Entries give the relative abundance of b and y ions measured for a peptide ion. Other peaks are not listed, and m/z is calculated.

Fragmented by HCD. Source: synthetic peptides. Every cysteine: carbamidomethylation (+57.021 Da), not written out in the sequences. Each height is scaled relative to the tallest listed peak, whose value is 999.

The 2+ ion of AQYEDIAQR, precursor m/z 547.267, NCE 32
175.12 146 y1
200.10 479 b2
303.18 40 y2
363.17 40 b3
374.21 133 y3
447.72 10 y7++
487.30 222 y4
602.33 262 y5
607.24 8 b5
720.32 5 b6
731.37 306 y6
894.43 999 y7
1022.49 3 y8

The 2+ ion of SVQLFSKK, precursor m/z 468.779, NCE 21
147.11 114 y1
187.11 563 b2
275.21 26 y2
315.17 314 b3
362.24 101 y3
375.73 689 y6++
425.26 127 y7++
428.25 115 b4
509.31 262 y4
575.32 51 b5
622.39 442 y5
662.35 25 b6
750.45 999 y6
790.45 16 b7
849.52 11 y7

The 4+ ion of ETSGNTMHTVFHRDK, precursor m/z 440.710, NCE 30
147.11 563 y1
278.15 74 y4++
347.19 192 y8+++
351.69 203 y5++
418.24 255 y3
424.55 93 y10+++
451.75 279 y7++
481.57 379 y12+++
510.58 435 y13+++
520.28 999 y8++
555.30 392 y4
585.80 454 y9++
636.32 800 y10++
693.34 540 y11++
702.37 658 y5
721.85 476 y12++
765.37 91 y13++
801.44 324 y6
902.48 421 y7
1039.54 129 y8

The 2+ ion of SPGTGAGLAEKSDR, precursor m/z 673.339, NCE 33
175.12 420 y1
185.09 346 b2
242.11 190 b3
343.16 179 b4
377.18 138 y3
471.22 99 b6
502.26 188 y10++
505.27 184 y4
552.79 304 y11++
581.30 279 y12++
586.28 87 b13++
629.82 999 y13++
634.32 159 y5
641.33 92 b8
705.35 517 y6
818.44 170 y7
875.46 699 y8
946.50 290 y9
1003.52 765 y10
1104.56 223 y11
1161.59 442 y12